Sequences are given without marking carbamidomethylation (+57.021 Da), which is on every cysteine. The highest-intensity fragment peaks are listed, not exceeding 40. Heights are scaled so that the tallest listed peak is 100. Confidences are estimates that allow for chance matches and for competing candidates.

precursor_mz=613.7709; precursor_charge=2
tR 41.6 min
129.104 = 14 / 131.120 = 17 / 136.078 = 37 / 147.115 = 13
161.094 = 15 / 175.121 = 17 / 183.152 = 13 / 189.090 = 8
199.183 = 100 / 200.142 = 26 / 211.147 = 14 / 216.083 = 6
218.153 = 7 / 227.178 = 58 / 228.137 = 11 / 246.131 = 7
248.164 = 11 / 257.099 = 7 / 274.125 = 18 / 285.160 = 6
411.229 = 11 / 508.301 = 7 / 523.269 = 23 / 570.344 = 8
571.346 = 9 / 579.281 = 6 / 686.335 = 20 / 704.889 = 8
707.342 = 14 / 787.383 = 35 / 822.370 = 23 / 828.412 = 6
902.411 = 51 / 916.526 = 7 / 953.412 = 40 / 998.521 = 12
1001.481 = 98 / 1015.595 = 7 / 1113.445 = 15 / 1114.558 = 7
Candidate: ICMDQCMIR
Confidence: 0.99
Competing matches: none
Chemical formula: C47H83N15O15S4; Theoretical neutral mass: 1225.5076 Da; Precursor error: +16.0 ppm; Backbone bonds with an ion: 6 of 8; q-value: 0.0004; Residues the ladder does not order: C6-I8
Ions assigned:
| m/z | ion |
|---|---|
| 175.121 | y1 |
| 246.131 | a2 |
| 274.125 | b2 |
| 579.281 | y4 |
| 707.342 | y5 |
| 822.370 | y6 |
| 953.412 | y7 |
| 1113.445 | y8 |
Probable second peptide in the scan: IIVDTYGGYAR, 2+, precursor 614.33. Ions: b2 227.178, y5 523.269, y6 686.335, y7 787.383, y8 902.411, y9 1001.481

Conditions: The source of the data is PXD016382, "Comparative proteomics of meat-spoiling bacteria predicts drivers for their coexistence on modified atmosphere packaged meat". The proteins had been digested by trypsin. MS2 spectra: HCD, acquired on Q Exactive HF-X.